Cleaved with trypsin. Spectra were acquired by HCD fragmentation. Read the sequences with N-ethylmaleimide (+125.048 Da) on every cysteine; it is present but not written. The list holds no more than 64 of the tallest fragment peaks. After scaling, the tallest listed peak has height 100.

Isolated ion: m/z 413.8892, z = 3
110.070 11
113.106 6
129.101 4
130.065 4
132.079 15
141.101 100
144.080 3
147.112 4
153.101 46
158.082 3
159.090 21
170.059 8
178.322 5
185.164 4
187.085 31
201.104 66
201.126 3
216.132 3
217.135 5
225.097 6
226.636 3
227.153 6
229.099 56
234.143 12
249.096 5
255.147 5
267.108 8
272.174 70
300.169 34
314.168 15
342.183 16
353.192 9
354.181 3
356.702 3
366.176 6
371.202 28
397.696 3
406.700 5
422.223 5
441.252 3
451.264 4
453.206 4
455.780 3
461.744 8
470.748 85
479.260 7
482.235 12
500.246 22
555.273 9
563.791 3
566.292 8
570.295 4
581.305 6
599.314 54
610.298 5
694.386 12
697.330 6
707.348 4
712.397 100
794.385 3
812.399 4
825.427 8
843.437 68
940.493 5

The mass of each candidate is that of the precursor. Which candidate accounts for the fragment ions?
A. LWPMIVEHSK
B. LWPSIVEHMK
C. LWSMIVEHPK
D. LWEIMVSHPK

LWPMIVEHSK, choice A. Matched ions (b and y): 13 for A, 7 for B, 5 for C and 5 for D.

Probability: 99%
What each peak is: immonium H (110.07); y1-H2O (129.10); y1 (147.11); immonium W (159.09); int. PM-CO (201.10); y2-H2O (216.13); int. HS (225.10); int. PM (229.10); y2 (234.14); int. EH-H2O (249.10); int. EH (267.11); a2 (272.17); b2 (300.17); y8+++ (314.17); int. PMI (342.18); y3-H2O (353.19); y3-NH3 (354.18); y6++ (356.70); int. VEH (366.18); y3 (371.20); y7++ (422.22); int. PMIV (441.25); int. VEHS (453.21); y8-H2O++ (461.74); y8++ (470.75); int. IVEH (479.26); y4-H2O (482.24); y4 (500.25); y9-NH3++ (555.27); y9++ (563.79); int. PMIVE (570.30); y5-H2O (581.31); y5 (599.31); y6-H2O (694.39); int. PMIVEH (707.35); y6 (712.40); y7-H2O (825.43); y7 (843.44); y8 (940.49)